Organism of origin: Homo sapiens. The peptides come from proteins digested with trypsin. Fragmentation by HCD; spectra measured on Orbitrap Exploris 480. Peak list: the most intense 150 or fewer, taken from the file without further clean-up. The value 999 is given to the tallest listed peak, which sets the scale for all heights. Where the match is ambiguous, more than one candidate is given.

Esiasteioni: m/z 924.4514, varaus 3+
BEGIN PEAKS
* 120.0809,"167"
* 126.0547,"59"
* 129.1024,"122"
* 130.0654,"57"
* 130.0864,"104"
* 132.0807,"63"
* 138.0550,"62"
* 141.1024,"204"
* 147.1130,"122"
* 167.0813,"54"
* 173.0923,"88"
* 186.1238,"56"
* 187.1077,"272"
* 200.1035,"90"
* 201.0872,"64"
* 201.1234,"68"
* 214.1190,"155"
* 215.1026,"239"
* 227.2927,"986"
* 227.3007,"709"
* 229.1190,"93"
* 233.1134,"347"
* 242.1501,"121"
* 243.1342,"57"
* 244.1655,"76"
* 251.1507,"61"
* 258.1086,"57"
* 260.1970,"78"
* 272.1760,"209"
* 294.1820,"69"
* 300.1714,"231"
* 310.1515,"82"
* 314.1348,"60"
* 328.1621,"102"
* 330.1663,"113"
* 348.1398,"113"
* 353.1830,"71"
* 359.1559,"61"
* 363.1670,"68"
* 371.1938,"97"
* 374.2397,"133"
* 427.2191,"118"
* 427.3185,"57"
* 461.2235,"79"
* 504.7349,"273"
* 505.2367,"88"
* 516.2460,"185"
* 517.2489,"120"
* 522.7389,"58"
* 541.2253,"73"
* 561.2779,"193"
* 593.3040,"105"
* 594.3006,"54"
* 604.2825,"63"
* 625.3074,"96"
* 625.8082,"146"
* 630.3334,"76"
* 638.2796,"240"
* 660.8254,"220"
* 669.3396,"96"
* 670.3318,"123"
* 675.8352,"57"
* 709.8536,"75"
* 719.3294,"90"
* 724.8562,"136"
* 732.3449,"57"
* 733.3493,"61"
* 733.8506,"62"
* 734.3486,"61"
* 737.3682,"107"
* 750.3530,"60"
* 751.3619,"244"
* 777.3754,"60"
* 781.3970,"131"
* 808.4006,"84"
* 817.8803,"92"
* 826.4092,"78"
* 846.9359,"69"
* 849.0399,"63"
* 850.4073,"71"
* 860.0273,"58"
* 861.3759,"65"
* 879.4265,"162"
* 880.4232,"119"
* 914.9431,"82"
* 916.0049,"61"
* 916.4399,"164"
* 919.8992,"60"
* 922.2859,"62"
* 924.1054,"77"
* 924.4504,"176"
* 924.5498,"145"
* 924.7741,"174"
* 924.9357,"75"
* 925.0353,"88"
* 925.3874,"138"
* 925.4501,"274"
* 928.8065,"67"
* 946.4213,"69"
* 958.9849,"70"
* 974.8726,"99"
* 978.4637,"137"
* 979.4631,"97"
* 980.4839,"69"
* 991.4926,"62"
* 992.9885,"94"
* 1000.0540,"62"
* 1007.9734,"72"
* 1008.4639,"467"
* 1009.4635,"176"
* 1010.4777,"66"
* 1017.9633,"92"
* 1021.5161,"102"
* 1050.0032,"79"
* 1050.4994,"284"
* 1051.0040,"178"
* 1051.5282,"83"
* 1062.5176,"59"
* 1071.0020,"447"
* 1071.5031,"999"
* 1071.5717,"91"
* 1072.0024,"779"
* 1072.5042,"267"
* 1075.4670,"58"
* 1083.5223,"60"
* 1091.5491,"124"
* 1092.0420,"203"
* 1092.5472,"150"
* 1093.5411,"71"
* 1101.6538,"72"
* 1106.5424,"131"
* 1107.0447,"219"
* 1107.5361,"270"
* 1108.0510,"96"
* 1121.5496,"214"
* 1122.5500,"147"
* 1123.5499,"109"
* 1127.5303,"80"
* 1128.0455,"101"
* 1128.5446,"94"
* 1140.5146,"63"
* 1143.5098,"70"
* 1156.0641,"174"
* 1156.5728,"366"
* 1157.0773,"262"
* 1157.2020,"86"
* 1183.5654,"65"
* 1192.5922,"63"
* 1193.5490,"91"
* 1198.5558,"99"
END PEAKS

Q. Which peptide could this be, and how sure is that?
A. LHEEEIQELQAQIQEQHVQIDVD - confident, 99%

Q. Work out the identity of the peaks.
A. 1008.4639 b8, 1156.5728 b19++ isotope, 233.1134 y2, 504.7349 b8++, 1157.0773 b19++ 2nd isotope, 751.3619 b6, 638.2796 b5, 215.1026 y2-H2O, 660.8254 b11++, 1121.5496 b9, 1092.0420 b18++, 561.2779 b9++, 924.4504 p+++, 1009.4635 b8 isotope, 1156.0641 b19++, 879.4265 b7, 1092.5472 b18++ isotope, 1122.5500 b9 isotope, 625.8082 b10++ isotope, 724.8562 b12++, 781.3970 b13++, 880.4232 b7 isotope, 348.1398 y3, 1123.5499 b9 2nd isotope, 328.1621 internal QAQ, 371.1938 internal EIQ, 625.3074 b10++, 1193.5490 y10-NH3, 505.2367 b8++ isotope, 461.2235 y4, 353.1830 internal EIQ-H2O, 733.3493 b6-H2O, 251.1507 b2, 1083.5223 b18-NH3++

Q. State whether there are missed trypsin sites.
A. Count: 0.